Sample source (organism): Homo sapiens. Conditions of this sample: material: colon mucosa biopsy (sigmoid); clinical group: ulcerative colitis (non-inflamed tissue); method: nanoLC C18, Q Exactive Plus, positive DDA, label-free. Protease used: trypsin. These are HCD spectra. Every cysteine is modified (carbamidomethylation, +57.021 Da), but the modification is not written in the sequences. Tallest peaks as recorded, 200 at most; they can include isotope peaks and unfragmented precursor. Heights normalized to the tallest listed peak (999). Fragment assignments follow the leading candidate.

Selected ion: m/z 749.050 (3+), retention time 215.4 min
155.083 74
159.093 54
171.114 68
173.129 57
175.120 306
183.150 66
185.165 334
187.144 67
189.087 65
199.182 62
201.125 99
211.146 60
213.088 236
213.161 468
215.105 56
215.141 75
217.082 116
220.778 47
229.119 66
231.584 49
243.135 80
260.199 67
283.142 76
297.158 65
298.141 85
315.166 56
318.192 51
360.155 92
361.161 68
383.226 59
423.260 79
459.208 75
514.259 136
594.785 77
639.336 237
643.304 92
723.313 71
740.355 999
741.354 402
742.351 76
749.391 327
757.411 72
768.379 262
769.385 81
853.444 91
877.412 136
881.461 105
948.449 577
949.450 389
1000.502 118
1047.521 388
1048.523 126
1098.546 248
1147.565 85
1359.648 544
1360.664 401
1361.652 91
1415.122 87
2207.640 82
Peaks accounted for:
  173.13 SL-CO internal
  175.12 y1
  183.15 LP-CO internal
  185.17 a2
  201.13 SL internal
  211.15 LP internal
  213.09 PD internal
  213.16 b2
  229.12 LN[Deamidated] internal
  298.14 PEA internal
  360.16 PDF internal
  514.26 y4
  643.30 y5
  723.31 y6-NH3
  740.36 y6
  741.35 y6+i
  742.35 y6+2i
  853.44 y7
  1000.50 y8
  1147.57 y9
  1359.65 y11
Peptide candidates:
  VLASSLN[Deamidated]SLPDFFLPEAMHR - high, 85%
Explained intensity: 47% | Source protein: tRNA (32-2'-O)-methyltransferase regulator THADA (THADA, Q6YHU6) | Organism: Homo sapiens | Neutral mass: 2244.128 Da